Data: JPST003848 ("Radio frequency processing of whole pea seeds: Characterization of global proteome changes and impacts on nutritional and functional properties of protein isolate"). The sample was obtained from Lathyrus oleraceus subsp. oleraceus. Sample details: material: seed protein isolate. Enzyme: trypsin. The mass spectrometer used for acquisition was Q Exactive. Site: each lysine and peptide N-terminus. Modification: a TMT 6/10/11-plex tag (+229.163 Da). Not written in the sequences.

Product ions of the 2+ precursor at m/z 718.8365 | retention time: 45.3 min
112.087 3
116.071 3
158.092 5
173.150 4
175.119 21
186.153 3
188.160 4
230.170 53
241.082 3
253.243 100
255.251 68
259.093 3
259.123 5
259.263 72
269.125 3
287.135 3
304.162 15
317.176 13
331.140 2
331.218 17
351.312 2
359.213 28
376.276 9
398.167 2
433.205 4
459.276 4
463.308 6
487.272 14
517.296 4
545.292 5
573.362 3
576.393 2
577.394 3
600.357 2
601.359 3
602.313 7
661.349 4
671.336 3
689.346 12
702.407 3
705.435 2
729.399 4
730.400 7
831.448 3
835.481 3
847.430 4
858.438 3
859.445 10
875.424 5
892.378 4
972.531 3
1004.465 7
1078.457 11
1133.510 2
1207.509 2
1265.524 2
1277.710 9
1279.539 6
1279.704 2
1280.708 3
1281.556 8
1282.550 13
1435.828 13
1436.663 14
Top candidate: EWGSWEEER
Match confidence: very strong, 99%
Formula: C61[13C]4H90N15[15N]O21
Calculated monoisotopic mass: 1435.6571 Da
Precursor error: +0.9 ppm
Backbone bonds with an ion: 8 of 8
Precursor neutral mass: 1435.658 Da
Residues whose order the peaks leave open: none
Matched peaks:
* 112.087 = imm. R-17
* 158.092 = y1-17
* 175.119 = y1
* 230.170 = intact tag
* 287.135 = y2-17
* 304.162 = y2
* 331.140 = int WGS
* 331.218 = a1
* 359.213 = b1
* 433.205 = y3
* 517.296 = a2
* 545.292 = b2
* 602.313 = b3
* 661.349 = a4
* 671.336 = b4-18
* 689.346 = b4
* 847.430 = a5
* 875.424 = b5
* 892.378 = y7
* 1004.465 = b6
* 1078.457 = y8
* 1133.510 = b7
* 1436.663 = precursor
Likely interfering peptide: EQIEELSK, charge 2, m/z 717.42; its peaks: y1 376.276, y2 463.308, b2 487.272, y3 576.393, b3 600.357, y4 705.435, b4 729.399, b5 858.438